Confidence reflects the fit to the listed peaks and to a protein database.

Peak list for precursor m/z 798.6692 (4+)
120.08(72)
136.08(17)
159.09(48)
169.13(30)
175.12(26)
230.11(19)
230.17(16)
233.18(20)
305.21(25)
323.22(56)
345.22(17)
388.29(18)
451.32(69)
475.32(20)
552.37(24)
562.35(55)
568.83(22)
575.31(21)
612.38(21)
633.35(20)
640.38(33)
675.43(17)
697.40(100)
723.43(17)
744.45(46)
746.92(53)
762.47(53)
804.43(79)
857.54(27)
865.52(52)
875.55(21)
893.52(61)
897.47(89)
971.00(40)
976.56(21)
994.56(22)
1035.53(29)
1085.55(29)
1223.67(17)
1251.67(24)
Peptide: LREQLGPVTQEFWDNLEK[TMTpro]ETEGLR, firm
From protein: Apolipoprotein A-I (APOA1, P02647)
Location: 84-107
Protein's organism: Homo sapiens
Observed mass: 3190.648 Da
Stretches of unproven order: L1-L5, P7-V8, N15-L16, K18-E19, T20-E21, G22-L23
Annotated peaks:
120.08(72) Imm-F
136.08(17) n/a
159.09(48) Imm-W
169.13(30) n/a
175.12(26) y(1)
230.11(19) int. TQ
230.17(16) n/a
233.18(20) n/a
305.21(25) whole tag
323.22(56) n/a
345.22(17) y(3)
388.29(18) n/a
451.32(69) n/a
475.32(20) n/a
552.37(24) n/a
562.35(55) int. EK[TMTpro]
568.83(22) y(7)++
575.31(21) y(5)
612.38(21) a(5)
633.35(20) y(8)++
640.38(33) b(5)
675.43(17) int. LEK[TMTpro]
697.40(100) b(6)
723.43(17) n/a
744.45(46) n/a
746.92(53) y(10)++
762.47(53) n/a
804.43(79) y(11)++
857.54(27) n/a
865.52(52) a(8)
875.55(21) n/a
893.52(61) b(8)
897.47(89) y(12)++
971.00(40) y(13)++
976.56(21) b(9)-H2O
994.56(22) b(9)
1035.53(29) y(14)++
1085.55(29) n/a
1223.67(17) a(11)
1251.67(24) b(11)

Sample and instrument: Sample from Homo sapiens. The enzyme used for digestion was trypsin. Spectra were recorded on Orbitrap Exploris 480 using HCD fragmentation.